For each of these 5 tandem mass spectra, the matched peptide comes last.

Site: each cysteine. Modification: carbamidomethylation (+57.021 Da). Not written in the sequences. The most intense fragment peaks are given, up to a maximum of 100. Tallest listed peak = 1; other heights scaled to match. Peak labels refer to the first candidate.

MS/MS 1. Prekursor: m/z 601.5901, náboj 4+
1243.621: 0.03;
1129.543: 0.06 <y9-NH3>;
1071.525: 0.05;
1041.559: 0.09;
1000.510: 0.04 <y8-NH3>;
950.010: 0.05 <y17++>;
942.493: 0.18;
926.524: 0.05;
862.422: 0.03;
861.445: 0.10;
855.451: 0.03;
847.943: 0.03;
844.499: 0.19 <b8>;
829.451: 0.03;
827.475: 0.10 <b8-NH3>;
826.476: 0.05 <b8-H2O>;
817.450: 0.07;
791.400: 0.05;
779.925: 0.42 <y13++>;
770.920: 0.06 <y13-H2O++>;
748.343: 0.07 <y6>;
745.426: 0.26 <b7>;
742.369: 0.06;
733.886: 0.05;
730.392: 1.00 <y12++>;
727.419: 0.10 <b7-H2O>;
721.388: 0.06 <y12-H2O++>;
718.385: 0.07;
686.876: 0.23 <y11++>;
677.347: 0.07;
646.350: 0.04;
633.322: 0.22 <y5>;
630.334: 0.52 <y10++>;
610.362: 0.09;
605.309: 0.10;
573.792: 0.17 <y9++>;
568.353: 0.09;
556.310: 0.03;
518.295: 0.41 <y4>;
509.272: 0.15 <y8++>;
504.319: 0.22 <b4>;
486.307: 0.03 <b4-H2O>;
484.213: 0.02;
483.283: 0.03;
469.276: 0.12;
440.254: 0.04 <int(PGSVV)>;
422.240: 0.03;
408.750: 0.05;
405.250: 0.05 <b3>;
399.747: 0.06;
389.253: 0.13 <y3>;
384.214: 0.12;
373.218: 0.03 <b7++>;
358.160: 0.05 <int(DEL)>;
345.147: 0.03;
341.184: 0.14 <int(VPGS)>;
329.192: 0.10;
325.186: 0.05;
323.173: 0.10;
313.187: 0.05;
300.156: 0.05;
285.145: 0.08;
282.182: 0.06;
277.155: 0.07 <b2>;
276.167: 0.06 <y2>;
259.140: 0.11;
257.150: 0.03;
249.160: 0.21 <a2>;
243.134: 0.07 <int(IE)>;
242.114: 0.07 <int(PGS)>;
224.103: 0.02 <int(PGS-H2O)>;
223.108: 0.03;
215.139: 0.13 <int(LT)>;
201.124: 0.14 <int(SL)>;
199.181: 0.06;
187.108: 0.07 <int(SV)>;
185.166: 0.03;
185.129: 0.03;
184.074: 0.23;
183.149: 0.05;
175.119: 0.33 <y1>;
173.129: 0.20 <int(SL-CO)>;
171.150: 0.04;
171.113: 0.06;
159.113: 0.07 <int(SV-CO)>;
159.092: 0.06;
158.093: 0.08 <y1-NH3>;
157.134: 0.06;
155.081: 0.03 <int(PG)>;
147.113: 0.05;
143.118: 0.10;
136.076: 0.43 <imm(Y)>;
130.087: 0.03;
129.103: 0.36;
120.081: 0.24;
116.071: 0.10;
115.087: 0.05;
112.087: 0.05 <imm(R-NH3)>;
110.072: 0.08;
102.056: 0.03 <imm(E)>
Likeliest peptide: YLKVPGSVVSLIERLDDELTR at M+1
Est. probability: 99%
Calculated monoisotopic mass: 2401.3217 Da
Protein's organism: Neurospora crassa
Neutral mass: 2402.331 Da (M+1 peak)

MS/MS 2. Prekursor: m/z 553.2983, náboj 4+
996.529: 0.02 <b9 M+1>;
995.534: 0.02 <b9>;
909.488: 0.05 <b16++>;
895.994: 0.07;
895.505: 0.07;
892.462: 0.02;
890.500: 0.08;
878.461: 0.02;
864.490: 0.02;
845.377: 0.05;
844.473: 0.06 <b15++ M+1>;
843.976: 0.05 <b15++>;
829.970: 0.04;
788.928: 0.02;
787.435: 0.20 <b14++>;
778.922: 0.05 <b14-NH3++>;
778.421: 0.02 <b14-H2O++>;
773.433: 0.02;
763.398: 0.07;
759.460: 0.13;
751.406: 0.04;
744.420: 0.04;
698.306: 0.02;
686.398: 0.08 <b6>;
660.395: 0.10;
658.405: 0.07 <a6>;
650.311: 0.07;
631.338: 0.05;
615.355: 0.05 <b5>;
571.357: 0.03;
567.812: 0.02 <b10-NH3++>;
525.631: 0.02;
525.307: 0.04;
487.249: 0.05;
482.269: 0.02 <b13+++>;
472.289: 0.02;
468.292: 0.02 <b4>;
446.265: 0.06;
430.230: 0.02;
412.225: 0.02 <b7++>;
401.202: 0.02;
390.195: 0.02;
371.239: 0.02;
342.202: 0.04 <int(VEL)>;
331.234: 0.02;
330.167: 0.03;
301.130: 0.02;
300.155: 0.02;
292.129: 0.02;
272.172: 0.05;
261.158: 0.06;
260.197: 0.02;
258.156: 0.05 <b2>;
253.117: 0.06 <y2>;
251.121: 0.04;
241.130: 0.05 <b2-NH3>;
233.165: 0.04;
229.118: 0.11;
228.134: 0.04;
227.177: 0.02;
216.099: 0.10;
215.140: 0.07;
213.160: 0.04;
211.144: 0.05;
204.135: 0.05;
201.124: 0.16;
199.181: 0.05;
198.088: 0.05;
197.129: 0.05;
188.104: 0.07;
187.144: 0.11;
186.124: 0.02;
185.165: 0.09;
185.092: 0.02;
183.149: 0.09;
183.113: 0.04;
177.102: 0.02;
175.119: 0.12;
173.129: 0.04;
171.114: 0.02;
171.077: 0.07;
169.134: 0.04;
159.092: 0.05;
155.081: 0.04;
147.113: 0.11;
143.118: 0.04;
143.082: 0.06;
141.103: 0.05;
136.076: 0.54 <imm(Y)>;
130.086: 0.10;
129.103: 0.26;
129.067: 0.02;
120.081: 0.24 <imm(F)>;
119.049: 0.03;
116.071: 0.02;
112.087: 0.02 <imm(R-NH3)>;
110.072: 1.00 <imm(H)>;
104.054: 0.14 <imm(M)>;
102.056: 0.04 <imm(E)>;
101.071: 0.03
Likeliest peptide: TRPIFAHTARPPVELMHYA at M+3
Est. probability: 90%
Calculated monoisotopic mass: 2206.1470 Da
Protein's organism: Neurospora crassa
Neutral mass: 2209.164 Da (M+3 peak)

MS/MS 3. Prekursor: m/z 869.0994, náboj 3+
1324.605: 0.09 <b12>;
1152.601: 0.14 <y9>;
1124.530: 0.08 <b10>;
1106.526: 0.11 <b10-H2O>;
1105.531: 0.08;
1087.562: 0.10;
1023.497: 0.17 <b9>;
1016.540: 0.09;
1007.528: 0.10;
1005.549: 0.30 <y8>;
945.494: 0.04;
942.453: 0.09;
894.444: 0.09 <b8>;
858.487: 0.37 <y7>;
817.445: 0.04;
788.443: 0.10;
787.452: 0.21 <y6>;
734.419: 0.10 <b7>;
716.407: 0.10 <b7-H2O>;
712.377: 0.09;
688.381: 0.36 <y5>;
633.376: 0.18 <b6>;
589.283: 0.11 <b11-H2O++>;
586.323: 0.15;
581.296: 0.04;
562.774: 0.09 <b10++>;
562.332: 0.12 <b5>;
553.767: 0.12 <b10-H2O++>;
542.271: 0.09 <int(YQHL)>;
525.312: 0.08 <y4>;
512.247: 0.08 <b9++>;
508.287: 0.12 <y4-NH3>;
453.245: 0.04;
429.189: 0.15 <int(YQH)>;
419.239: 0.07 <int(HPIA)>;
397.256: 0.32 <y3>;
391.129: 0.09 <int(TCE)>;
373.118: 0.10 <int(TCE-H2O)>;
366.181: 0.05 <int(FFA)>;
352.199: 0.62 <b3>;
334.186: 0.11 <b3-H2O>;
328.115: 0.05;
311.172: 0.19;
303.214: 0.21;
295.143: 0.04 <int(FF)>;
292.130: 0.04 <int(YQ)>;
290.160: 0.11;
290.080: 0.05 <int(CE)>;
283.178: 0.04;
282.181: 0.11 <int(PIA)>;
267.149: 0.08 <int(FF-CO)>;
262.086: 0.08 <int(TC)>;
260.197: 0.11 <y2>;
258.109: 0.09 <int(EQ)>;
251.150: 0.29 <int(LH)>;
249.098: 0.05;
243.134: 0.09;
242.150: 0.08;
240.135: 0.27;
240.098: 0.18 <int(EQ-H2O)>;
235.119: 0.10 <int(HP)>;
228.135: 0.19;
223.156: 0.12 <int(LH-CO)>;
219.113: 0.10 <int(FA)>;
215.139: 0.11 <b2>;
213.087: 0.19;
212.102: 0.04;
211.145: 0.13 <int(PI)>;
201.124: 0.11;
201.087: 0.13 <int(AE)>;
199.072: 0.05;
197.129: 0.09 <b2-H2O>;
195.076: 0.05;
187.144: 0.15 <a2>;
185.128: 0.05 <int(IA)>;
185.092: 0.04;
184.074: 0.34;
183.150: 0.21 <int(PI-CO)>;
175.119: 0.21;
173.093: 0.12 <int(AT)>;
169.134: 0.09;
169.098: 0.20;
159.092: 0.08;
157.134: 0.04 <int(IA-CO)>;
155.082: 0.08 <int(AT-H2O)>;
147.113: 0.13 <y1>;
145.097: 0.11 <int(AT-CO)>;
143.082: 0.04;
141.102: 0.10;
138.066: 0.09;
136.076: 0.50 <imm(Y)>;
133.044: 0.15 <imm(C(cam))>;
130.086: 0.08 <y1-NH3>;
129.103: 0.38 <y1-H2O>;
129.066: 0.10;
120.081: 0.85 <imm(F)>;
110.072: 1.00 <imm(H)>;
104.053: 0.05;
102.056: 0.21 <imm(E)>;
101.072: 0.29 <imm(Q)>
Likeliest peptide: TLHPIATCETAEQFFAVYQHLK at M+1
Est. probability: 90%
Also possible: TLHPIATCETAEQ[Deamidated]FFAVYQHLK (10%)
Either deamidation, or the instrument picked a heavier isotope.
Calculated monoisotopic mass: 2603.2842 Da
Protein's organism: Neurospora crassa
Neutral mass: 2604.276 Da (M+1 peak)

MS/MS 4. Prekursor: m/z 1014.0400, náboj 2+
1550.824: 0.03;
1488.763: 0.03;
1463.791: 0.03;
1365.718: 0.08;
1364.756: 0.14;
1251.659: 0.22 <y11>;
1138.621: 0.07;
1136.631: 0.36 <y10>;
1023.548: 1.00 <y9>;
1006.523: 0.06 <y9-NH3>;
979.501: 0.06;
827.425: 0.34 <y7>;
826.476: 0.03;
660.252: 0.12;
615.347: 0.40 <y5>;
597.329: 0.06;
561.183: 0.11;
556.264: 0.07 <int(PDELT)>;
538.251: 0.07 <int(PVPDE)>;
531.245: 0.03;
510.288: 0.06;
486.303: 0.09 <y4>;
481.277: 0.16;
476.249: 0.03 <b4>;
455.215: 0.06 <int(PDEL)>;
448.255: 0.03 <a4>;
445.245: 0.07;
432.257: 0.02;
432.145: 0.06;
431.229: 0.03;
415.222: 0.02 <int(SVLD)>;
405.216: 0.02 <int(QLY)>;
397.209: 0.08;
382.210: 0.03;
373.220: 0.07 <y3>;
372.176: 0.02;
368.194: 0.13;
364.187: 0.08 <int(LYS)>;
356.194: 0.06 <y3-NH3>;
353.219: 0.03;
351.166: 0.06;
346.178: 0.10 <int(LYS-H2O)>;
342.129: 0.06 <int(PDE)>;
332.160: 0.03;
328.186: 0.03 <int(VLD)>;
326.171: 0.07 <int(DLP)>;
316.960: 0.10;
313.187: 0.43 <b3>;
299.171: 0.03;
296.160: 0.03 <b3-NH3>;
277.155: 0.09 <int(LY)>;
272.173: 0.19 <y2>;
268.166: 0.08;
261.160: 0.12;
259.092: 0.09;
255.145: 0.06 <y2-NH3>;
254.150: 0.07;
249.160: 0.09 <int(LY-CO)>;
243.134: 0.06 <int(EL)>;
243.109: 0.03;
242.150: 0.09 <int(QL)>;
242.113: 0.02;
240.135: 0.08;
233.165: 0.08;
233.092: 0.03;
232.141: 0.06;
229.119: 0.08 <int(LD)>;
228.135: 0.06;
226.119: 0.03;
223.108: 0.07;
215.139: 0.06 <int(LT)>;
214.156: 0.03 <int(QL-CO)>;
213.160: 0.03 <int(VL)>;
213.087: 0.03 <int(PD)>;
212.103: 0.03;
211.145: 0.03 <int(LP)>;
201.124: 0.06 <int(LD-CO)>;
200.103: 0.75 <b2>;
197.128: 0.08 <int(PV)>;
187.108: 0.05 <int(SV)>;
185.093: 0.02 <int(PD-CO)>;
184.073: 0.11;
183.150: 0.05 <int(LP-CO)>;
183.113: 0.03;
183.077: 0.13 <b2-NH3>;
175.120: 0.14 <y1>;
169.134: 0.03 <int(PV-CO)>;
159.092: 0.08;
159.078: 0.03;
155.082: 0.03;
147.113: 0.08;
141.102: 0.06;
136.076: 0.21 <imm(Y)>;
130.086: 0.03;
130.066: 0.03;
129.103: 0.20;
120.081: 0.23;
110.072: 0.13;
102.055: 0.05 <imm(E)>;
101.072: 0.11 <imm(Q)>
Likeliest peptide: AQLYSVLDLPVPDELTPR at M+1
Est. probability: 99%
Calculated monoisotopic mass: 2025.0783 Da
Protein's organism: Neurospora crassa
Neutral mass: 2026.065 Da (M+1 peak)

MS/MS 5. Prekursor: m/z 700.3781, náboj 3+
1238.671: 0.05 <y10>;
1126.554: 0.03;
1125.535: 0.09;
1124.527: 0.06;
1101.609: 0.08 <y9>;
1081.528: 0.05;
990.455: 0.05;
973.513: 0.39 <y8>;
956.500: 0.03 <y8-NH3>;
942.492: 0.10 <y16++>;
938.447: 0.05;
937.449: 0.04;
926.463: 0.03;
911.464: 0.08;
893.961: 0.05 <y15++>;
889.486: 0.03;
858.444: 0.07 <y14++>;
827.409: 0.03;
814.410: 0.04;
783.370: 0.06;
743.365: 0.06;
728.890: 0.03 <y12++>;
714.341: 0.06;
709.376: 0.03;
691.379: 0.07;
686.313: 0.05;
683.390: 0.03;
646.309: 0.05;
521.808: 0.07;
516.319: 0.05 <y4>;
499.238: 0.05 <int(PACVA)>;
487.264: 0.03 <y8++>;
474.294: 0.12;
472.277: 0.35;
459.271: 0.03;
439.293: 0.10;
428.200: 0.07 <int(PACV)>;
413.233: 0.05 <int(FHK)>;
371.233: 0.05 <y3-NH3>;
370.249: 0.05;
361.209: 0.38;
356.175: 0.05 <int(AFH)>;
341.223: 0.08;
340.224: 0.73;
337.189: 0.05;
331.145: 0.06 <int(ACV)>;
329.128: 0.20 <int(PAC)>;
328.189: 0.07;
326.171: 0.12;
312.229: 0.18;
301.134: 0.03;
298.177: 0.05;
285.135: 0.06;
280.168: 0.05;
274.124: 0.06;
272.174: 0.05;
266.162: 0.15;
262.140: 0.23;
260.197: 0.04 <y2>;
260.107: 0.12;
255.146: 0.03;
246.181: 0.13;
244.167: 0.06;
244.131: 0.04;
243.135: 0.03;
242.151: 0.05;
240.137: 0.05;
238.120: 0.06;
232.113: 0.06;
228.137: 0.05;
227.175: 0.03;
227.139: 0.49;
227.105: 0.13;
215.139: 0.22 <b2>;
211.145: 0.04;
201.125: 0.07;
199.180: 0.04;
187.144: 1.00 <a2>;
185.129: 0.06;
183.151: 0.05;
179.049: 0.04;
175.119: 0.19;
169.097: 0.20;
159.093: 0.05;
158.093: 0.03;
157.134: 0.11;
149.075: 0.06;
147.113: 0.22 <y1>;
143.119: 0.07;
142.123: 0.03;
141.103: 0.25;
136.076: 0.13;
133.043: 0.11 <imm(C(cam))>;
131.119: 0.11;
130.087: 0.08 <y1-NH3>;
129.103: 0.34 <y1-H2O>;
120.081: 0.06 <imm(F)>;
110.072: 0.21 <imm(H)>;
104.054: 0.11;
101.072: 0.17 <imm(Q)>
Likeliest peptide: TLPACVAFHKPSCLQQLK at M+1
Est. probability: 90%
Calculated monoisotopic mass: 2097.0863 Da
Protein's organism: Neurospora crassa
Neutral mass: 2098.112 Da (M+1 peak)

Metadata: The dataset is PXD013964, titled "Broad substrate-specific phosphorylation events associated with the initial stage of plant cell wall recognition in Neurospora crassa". Sample source (organism): Neurospora crassa. The sample: strain: FGSC 2489; genotype: wild type; medium: Vogel's salts, pre-grown on 2% sucrose; treatment: D-galacturonic acid + L-rhamnose; dose: 1 mM each; time: 2 minute. Protease: trypsin. Instrument: Q Exactive.